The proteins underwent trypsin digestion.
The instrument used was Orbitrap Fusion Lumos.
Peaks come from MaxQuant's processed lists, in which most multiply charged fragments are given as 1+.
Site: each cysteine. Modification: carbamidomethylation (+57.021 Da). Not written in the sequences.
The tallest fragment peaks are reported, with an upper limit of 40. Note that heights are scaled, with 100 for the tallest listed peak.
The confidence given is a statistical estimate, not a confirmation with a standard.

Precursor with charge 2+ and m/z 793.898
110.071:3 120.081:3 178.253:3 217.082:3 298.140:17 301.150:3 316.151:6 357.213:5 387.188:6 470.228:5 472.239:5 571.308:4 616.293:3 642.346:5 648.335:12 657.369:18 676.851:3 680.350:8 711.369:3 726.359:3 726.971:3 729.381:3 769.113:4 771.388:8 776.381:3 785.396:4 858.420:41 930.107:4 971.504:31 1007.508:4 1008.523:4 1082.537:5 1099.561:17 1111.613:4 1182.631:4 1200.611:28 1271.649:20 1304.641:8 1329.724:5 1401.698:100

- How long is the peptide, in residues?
  15 residues.

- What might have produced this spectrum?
  DTVATQLSEAVDATR[+10.0083] [99%]

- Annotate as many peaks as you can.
  - 217.082: b2
- 298.140: b3-H2O
- 301.150: internal ATQ
- 316.151: b3
- 357.213: y3
- 387.188: b4
- 470.228: b5-H2O
- 472.239: y4
- 571.308: y5
- 616.293: b6
- 642.346: y6
- 676.851: y13-H2O++
- 711.369: b7-H2O
- 729.381: b7
- 771.388: y7
- 858.420: y8
- 971.504: y9
- 1082.537: y10-NH3
- 1099.561: y10
- 1200.611: y11
- 1271.649: y12

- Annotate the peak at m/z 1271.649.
  At m/z 1271.649: y12, corresponding to the last 12 residues (ATQLSEAVDATR), charge 1+.

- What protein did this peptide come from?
  Perilipin-3 (PLIN3, O60664), residues 141 to 155.